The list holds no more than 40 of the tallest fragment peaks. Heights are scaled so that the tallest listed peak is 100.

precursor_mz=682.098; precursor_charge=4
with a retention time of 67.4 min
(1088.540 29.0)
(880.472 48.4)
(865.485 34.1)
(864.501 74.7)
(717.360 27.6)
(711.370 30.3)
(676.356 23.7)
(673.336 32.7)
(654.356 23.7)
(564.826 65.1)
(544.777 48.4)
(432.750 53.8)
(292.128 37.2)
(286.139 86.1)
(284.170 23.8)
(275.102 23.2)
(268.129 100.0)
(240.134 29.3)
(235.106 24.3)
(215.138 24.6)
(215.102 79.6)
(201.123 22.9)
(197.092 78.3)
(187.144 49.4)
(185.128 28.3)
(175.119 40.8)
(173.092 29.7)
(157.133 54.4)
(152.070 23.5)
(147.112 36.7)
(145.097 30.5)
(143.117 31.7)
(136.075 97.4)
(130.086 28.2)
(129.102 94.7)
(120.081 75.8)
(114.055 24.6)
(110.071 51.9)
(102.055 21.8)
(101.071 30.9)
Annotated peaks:
* 147.112 = y1+ +K
* 284.170 = y2+ +H
* 654.356 = y5+ +EQI
* 864.501 = y7+ +PL
* 432.750 = y7++
* 717.360 = b13++
* 129.102 = y1-H2O+
* 130.086 = y1-NH3+
* 101.071 = immonium Q
* 102.055 = immonium E
* 110.071 = immonium H
* 136.075 = immonium Y
Proposed peptides:
- [Acetyl]-MATAYQPM[Oxidation]KPGKAGLEEPLEQIHK (35%)
- [Acetyl]-M[Oxidation]ATAYQPMKPGKAGLEEPLEQIHK (25%)
- other (40%)
Positional isomers that this scan does not fully resolve.
Neutral mass: 2724.363 Da

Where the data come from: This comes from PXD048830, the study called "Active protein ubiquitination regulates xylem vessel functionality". Sample from Arabidopsis thaliana. Conditions of this sample: material: seedling; treatment: dexamethasone (DEX); dose: 10 uM; time: 6 h; medium: Murashige and Skoog medium; extract: ubiquitin remnant (K-ε-GG) peptide immunoprecipitation. Proteins were subjected to digestion with trypsin. Note that the data were acquired on Q Exactive Plus with HCD fragmentation.